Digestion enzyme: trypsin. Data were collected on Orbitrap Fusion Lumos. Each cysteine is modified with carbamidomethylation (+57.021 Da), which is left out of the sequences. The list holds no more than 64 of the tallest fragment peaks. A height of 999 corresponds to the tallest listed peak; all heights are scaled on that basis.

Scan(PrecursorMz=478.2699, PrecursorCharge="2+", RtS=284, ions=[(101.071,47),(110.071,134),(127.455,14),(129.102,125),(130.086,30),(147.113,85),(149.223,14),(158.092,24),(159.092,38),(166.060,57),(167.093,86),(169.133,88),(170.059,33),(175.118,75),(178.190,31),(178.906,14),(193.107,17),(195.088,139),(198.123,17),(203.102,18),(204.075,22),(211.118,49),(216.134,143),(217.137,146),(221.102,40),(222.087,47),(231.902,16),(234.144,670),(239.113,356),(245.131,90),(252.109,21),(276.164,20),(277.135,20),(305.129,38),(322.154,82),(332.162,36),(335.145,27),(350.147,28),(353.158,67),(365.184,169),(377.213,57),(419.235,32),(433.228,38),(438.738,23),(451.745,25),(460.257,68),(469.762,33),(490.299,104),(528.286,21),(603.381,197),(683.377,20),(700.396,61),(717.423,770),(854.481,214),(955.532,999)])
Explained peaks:
y1	175.12
y2	276.16
y3	377.21
y4	490.30
y5	603.38
y6	717.42
y7	854.48
b2	239.11
b3	353.16
y1-NH3	158.09
y6-NH3	700.40
y7-NH3++	419.24
b2-H2O	221.10
b3-H2O	335.15
a2	211.12
precursor	955.53
Imm-H	110.07
Hits:
1. THNLLTTR: 0.99
PTMs: none | Explained intensity: 55% | Cleavages seen: 7 of 7 | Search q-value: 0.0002 | Observed mass: 954.525 Da | Order not shown by the fragments: none